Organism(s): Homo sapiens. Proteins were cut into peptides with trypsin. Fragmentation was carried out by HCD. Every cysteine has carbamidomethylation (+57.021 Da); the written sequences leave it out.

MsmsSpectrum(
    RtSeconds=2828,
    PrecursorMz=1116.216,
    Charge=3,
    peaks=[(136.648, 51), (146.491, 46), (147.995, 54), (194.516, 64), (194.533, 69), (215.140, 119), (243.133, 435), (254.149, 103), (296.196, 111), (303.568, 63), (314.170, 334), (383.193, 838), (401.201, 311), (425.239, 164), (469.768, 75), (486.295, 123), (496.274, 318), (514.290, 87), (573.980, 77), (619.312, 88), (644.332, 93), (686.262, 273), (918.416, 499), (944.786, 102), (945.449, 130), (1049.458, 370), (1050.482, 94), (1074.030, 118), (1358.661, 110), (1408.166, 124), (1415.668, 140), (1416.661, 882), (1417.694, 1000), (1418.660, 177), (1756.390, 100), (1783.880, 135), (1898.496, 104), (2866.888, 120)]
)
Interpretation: LEASIPEESQDPAALHELGPLVMPSQAGSDEK with an M+1 precursor
Confidence in the match: 90%
Molecular formula: C143H229N37O53S
Calculated monoisotopic mass: 3344.6082 Da
Cleavages seen: 9 of 31
Neutral mass: 3345.626 Da (M+1 peak)
Ions assigned: {"918.416": "y9", "1049.458": "y10 +M", "1358.661": "y13 +PLV", "1415.668": "y14 +G", "1074.030": "y21^2+", "1416.661": "y27^2+", "243.133": "b2 +LE", "314.170": "b3 +A", "401.201": "b4 +S", "514.290": "b5 +I", "1408.166": "y27-NH3^2+", "383.193": "b4-H2O", "496.274": "b5-H2O", "215.140": "a2", "686.262": "int(PEESQD)"}